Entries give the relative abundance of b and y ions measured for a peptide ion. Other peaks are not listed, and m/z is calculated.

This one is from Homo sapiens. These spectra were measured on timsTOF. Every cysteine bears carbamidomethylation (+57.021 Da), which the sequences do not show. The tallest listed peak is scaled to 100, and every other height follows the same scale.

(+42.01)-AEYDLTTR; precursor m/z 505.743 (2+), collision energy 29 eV
243.098	28	b2
276.167	54	y2
377.214	83	y3
406.161	29	b3
490.298	40	y4
521.188	25	b4
605.325	100	y5
768.389	73	y6
836.367	19	b7
897.431	38	y7

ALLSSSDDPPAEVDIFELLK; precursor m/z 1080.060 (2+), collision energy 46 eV
298.213	74	b3
385.245	35	b4
472.277	67	b5
502.324	31	y4
649.392	30	y5
674.336	100	b7
789.362	49	b8
877.503	42	y7
976.571	51	y8
1183.548	26	b12
1273.704	38	y11
1282.616	28	b13
1370.757	48	y12
1600.810	33	y14
1687.843	30	y15

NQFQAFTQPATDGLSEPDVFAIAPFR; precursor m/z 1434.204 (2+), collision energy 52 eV
390.177	51	b3
419.240	81	y3
490.277	43	y4
603.361	100	y5
736.341	46	b6
821.467	60	y7
837.389	44	b7
920.535	48	y8
965.448	86	b8
1132.615	60	y10
1234.585	88	b11

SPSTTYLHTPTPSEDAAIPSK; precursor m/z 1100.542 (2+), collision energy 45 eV
331.198	92	y3
444.282	92	y4
586.356	100	y6
887.426	62	b8
988.473	66	b9
1186.574	47	b11
1212.611	38	y12

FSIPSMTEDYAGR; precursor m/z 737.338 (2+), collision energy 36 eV
232.140	22	y2
235.108	30	b2
303.178	25	y3
445.245	18	b4
466.241	43	y4
532.277	20	b5
581.268	43	y5
663.317	20	b6
710.310	48	y6
811.358	36	y7
893.407	14	b8
942.399	11	y8
1008.434	12	b9
1029.431	30	y9
1126.483	100	y10
1239.567	13	y11
1326.599	24	y12

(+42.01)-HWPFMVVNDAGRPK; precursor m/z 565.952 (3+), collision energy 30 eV
244.166	38	y2
305.642	37	b4++
322.180	35	y6++
366.156	30	b2
379.201	68	y7++
420.697	67	b6++
428.735	40	y8++
457.288	98	y4
478.270	40	y9++
528.325	56	y5
543.790	48	y10++
610.277	39	b4
643.352	47	y6
665.850	49	y12++
741.318	51	b5
757.395	100	y7
758.890	45	y13++
840.386	38	b6
856.464	51	y8
939.455	15	b7
955.532	24	y9
1086.572	28	y10

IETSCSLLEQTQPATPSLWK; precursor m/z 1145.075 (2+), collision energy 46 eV
333.192	42	y2
630.361	42	y5
731.409	65	y6
791.360	69	b7
899.499	75	y8
904.444	100	b8
1027.557	24	y9
1262.593	38	b11
1385.706	39	y12
1390.652	55	b12
1487.705	46	b13

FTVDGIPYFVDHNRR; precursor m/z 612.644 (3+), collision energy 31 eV
249.123	97	b2
582.322	63	y4
602.305	74	y9++
687.357	66	y11++
744.871	63	y12++
794.405	76	y13++
796.417	100	y6
831.407	42	b14++
844.929	26	y14++

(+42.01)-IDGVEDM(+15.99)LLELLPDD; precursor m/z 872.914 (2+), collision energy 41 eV
459.209	58	y4
572.293	100	y5
701.335	90	y6
814.419	77	y7
1044.492	96	b9
1173.534	91	b10
1286.618	60	b11

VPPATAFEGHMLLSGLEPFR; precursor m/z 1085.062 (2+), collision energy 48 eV
466.266	43	b5
537.303	63	b6
684.372	59	b7
718.388	100	y6
805.420	75	y7
1251.619	47	b12

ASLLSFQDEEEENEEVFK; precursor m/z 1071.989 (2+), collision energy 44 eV
385.245	37	b4
393.250	79	y3
472.277	40	b5
522.292	38	y4
619.345	47	b6
651.335	39	y5
747.404	62	b7
765.378	100	y6
862.430	46	b8
894.420	40	y7
991.473	56	b9
1023.463	39	y8
1152.505	37	y9
1378.601	25	b12
1396.575	48	y11

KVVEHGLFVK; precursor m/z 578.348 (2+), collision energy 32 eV
246.181	29	y2
327.239	45	b3
393.250	22	y3
456.282	38	b4
506.334	79	y4
563.355	31	y5
593.341	50	b5
700.414	70	y6
763.446	23	b7
829.457	100	y7
910.515	36	b8
928.525	70	y8
1009.583	56	b9
1027.594	18	y9

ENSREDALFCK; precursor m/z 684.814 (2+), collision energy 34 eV
307.143	100	y2
454.212	37	y3
487.226	36	b4
731.295	25	b6
753.360	32	y6
802.333	29	b7
915.417	24	b8
1062.485	24	b9
1222.516	28	b10

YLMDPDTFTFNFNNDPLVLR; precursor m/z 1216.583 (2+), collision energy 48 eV
288.203	64	y2
408.195	100	b3
500.355	75	y4
523.222	53	b4
597.408	72	y5
712.435	61	y6
735.302	61	b6
836.349	60	b7
940.521	37	y8
1084.466	42	b9
1087.589	50	y9
1201.632	46	y10